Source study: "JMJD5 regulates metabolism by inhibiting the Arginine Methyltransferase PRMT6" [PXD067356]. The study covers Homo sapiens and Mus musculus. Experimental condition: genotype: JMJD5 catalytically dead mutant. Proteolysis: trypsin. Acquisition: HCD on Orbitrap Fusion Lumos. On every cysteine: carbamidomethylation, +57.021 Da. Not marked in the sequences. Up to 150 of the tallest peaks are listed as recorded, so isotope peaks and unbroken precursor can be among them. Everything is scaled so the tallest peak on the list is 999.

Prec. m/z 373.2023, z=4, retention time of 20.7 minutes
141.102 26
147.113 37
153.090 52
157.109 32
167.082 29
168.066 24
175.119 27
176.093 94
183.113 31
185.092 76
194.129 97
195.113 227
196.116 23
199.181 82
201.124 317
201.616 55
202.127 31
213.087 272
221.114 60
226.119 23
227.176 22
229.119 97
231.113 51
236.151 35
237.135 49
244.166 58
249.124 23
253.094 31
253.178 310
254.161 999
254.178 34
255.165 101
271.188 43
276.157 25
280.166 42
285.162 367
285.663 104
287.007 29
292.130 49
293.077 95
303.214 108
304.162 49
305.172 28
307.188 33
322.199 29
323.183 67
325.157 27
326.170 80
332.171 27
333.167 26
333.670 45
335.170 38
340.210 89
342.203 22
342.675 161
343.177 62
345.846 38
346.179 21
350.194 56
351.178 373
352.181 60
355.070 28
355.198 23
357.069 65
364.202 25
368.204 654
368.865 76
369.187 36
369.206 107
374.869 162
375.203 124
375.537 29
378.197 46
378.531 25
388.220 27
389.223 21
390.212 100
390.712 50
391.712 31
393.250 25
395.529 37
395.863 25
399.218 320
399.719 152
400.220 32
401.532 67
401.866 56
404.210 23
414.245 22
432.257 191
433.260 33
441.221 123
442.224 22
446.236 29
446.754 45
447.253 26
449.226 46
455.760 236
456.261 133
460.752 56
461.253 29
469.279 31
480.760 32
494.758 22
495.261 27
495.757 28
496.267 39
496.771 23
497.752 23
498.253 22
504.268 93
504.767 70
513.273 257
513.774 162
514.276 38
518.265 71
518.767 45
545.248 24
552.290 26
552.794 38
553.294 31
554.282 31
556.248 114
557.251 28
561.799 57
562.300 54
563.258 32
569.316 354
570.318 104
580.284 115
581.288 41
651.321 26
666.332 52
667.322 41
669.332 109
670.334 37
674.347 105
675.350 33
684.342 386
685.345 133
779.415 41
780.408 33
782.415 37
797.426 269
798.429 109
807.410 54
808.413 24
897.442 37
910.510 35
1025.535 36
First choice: RPNPDILDHERK (99%)
PTMs: none; Mass error: +0.2 ppm; Cleavages seen: 10 of 11; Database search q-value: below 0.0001; Neutral mass: 1488.780 Da
Identified fragments: 147.113 y1, 303.214 y2, 432.257 y3, 569.316 y4, 285.162 y4(2+), 684.342 y5, 342.675 y5(2+), 797.426 y6, 399.218 y6(2+), 910.510 y7, 455.760 y7(2+), 1025.535 y8, 513.273 y8(2+), 561.799 y9(2+), 374.869 y9(3+), 254.161 b2, 368.204 b3, 580.284 b5, 414.245 y3-H2O, 552.290 y4-NH3, 276.157 y4-H2O(2+), 666.332 y5-H2O, 667.322 y5-NH3, 333.670 y5-H2O(2+), 779.415 y6-H2O, 780.408 y6-NH3, 390.212 y6-H2O(2+), 446.754 y7-H2O(2+), 504.268 y8-H2O(2+), 552.794 y9-H2O(2+), 236.151 b2-H2O, 237.135 b2-NH3, 350.194 b3-H2O, 351.178 b3-NH3, 176.093 b3-NH3(2+), 563.258 b5-NH3, 340.210 a3, 185.092 int PD-CO, 199.181 int IL-CO, 201.124 int DI-CO, 213.087 int PD, 227.176 int IL, 229.119 int DI, 253.094 int DH, 326.170 int PDI, 342.203 int DIL, 554.282 int PDILD, 202.127 int DI-CO isotope, 255.165 b2 isotope, 285.663 y4(2+) isotope, 343.177 y5(2+) isotope, 352.181 b3-NH3 isotope, 369.206 b3 isotope, 375.203 y9(3+) isotope, 375.537 y9(3+) 2nd isotope, 390.712 y6-H2O(2+) isotope, 399.719 y6(2+) isotope, 400.220 y6(2+) 2nd isotope, 433.260 y3 isotope, 447.253 y7-H2O(2+) isotope, 456.261 y7(2+) isotope, 504.767 y8-H2O(2+) isotope, 513.774 y8(2+) isotope, 514.276 y8(2+) 2nd isotope, 553.294 y9-H2O(2+) isotope, 562.300 y9(2+) isotope, 570.318 y4 isotope, 581.288 b5 isotope, 685.345 y5 isotope, 798.429 y6 isotope